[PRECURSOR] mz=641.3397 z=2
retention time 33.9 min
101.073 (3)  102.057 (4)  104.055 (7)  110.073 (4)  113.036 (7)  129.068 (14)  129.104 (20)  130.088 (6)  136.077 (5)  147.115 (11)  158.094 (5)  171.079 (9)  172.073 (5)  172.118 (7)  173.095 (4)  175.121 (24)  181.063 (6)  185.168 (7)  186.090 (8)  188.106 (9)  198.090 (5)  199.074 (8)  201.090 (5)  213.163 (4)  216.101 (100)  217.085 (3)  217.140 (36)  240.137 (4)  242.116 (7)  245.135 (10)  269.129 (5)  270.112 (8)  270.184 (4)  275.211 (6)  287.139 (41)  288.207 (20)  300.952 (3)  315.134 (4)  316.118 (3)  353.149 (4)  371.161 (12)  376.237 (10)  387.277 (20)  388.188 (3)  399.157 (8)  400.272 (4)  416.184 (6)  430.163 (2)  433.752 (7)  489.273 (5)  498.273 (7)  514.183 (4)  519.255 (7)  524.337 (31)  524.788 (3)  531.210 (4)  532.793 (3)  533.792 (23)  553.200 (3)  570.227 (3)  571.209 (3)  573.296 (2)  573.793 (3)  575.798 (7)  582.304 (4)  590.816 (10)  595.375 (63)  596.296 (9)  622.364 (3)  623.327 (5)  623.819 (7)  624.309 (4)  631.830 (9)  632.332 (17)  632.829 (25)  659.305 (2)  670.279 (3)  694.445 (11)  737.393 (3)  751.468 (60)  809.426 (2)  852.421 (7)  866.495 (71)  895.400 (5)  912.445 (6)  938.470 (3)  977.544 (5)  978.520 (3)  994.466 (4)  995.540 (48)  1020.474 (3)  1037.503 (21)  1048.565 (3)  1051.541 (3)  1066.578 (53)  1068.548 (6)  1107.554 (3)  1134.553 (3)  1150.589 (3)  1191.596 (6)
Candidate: TNAEDGVAHVIR
Confidence: 99%
Alternatives: -
Modified residues: none | Calculated mass: 1280.6473 Da | Mass error: +13.7 ppm | Matched intensity: 71% | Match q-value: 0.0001 | Protein match: Sugar-phosphatase (CKN69_08845, A0A7Z8CZP3) | Position in protein: 254-265 | Observed mass: 1280.665 Da | Residues the ladder does not order: none
Labelled peaks: 216.101 -> b2+; 866.495 -> y8+; 595.375 -> y5+; 751.468 -> y7+; 1066.578 -> y10+; 995.540 -> y9+; 287.139 -> b3+; 524.337 -> y4+; 632.829 -> p-NH3++; 175.121 -> y1+; 533.792 -> y10++; 288.207 -> y2+; 387.277 -> y3+; 632.332 -> p-H2O++; 694.445 -> y6+; 590.816 -> y11++; 376.237 -> y7++; 188.106 -> a2+; 199.074 -> b2-NH3+; 399.157 -> b4-NH3+; 186.090 -> NA internal; 270.112 -> b3-NH3+; 498.273 -> y9++; 433.752 -> y8++; 185.168 -> VI-CO internal; 416.184 -> b4+; 201.090 -> AE internal; 198.090 -> b2-H2O+; 269.129 -> b3-H2O+; 158.094 -> y1-NH3+; 895.400 -> b9+; 489.273 -> y9-H2O++; 213.163 -> VI internal; 173.095 -> AE-CO internal; 102.057 -> imm. E; 531.210 -> b5+; 110.073 -> imm. H; 994.466 -> b10+; 514.183 -> b5-NH3+; 315.134 -> NAE internal; 582.304 -> y11-NH3++; 316.118 -> AED internal; 1048.565 -> y10-H2O+; 571.209 -> b6-NH3+; 670.279 -> b7-NH3+; 388.188 -> a4+; 570.227 -> b6-H2O+; 524.788 -> y10-H2O++; 978.520 -> y9-NH3+; 1107.554 -> b11+; 430.163 -> NAED internal

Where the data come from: Recorded for this sample: material: bacterial cells; medium: meat simulation medium; time: exponential growth phase. Proteolysis was carried out with trypsin. The instrument in this experiment was Q Exactive HF-X; ions were fragmented by HCD.